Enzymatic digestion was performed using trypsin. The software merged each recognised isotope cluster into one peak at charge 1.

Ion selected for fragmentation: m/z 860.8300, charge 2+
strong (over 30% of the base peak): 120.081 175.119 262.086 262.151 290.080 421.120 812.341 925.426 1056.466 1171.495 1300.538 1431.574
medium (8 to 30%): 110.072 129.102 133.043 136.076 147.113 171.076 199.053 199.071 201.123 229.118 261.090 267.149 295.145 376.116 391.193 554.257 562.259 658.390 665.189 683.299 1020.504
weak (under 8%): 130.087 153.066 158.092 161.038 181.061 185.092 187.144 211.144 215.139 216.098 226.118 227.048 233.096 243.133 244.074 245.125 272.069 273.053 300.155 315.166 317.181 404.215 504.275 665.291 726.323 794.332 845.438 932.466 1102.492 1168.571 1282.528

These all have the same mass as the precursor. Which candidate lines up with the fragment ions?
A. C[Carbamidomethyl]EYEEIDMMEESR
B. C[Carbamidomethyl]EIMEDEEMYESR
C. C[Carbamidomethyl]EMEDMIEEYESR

Selected: C, C[Carbamidomethyl]EMEDMIEEYESR. Matches among the b and y ions: 5 for A, 6 for B and 14 for C.

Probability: 99%
Labelled peaks: [(290.080, "b2"), (262.086, "a2"), (812.341, "y6"), (1171.495, "y9"), (1431.574, "y11"), (1056.466, "y8"), (262.151, "y2"), (925.426, "y7"), (175.119, "y1"), (1300.538, "y10"), (421.120, "b3"), (133.043, "a1"), (683.299, "y5"), (554.257, "y4"), (376.116, "internal-MED"), (136.076, "Imm-Y"), (391.193, "y3"), (665.189, "b5"), (261.090, "internal-EM"), (272.069, "b2-H2O"), (215.139, "internal-IE-CO"), (243.133, "internal-IE"), (158.092, "y1-NH3"), (794.332, "y6-H2O"), (245.125, "y2-NH3"), (1282.528, "y10-H2O"), (665.291, "y5-H2O"), (233.096, "internal-EM-CO")]